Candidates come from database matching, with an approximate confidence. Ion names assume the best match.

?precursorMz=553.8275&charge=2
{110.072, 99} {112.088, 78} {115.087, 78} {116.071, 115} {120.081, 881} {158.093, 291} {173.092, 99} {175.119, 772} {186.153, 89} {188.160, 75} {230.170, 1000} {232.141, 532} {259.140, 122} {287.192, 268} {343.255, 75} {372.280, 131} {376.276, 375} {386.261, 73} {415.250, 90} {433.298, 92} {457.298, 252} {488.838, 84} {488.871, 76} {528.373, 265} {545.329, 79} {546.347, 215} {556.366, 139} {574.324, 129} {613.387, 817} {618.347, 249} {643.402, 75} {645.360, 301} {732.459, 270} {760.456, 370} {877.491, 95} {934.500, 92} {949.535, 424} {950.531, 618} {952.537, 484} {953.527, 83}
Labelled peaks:
- imm(R-NH3), 112.088
- imm(F), 120.081
- y1-NH3, 158.093
- y1, 175.119
- intact tag, 230.170
- y2-NH3, 259.140
- b1, 287.192
- a2, 372.280
- b3, 457.298
- a4, 528.373
- b4, 556.366
- b5, 613.387
- a6, 732.459
- b6, 760.456
Proposed peptide: [TMT6plex]-GIGVGFATR
Conf.: confident
Alternatives: none
Mass error: -3.8 ppm
Intensity explained: 54%
Bonds covered: 6 of 8
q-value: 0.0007
Protein match: Fatty acid-binding protein 3, muscle and heart (fabp3, Q8UVG7)
Location: 23-31
Species: Danio rerio

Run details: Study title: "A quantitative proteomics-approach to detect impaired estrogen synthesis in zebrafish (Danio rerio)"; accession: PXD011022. The biological source of the sample is Danio rerio. Recorded for this sample: material: testis; time: 21 days exposure. The peptides come from proteins digested with trypsin. For these measurements the instrument was Q Exactive.